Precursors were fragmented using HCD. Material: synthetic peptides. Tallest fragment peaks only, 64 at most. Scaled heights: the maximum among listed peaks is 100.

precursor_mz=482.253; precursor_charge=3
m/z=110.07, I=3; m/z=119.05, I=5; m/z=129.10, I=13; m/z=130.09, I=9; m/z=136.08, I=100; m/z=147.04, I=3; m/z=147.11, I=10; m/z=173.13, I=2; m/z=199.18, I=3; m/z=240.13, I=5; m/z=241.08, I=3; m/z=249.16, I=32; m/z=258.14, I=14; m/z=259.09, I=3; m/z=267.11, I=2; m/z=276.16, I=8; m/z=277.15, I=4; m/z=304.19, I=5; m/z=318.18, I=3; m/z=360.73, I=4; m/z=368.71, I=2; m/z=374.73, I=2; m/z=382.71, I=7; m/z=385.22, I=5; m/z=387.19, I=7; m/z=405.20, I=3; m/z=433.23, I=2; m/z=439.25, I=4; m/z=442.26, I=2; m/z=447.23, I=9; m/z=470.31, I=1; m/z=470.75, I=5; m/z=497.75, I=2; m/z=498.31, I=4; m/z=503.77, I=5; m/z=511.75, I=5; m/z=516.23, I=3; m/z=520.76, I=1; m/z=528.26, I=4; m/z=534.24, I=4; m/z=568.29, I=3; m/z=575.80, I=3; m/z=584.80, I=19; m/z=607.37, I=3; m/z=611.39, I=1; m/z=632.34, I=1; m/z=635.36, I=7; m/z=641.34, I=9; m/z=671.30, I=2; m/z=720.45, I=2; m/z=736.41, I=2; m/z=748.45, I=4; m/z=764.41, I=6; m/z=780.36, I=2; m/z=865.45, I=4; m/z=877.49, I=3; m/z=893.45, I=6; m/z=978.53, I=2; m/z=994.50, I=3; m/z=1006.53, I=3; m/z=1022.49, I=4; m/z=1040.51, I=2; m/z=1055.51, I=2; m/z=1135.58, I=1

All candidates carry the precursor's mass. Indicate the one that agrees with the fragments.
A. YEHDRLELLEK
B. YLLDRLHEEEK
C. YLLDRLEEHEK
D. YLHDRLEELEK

(B)

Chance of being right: 99%
Ion assignments:
ion	m/z
Imm-H	110.07
y1-H2O	129.10
y1-NH3	130.09
Imm-Y	136.08
y1	147.11
int EE-H2O	241.08
a2	249.16
y2-H2O	258.14
int EE	259.09
int HE	267.11
y2	276.16
b2	277.15
int LDR	385.22
y3-H2O	387.19
y3	405.20
y7++	470.75
int LLDR	498.31
y4-H2O	516.23
y8++	528.26
y4	534.24
y9-H2O++	575.80
y9++	584.80
y10-H2O++	632.34
y10++	641.34
y5	671.30
y8	1055.51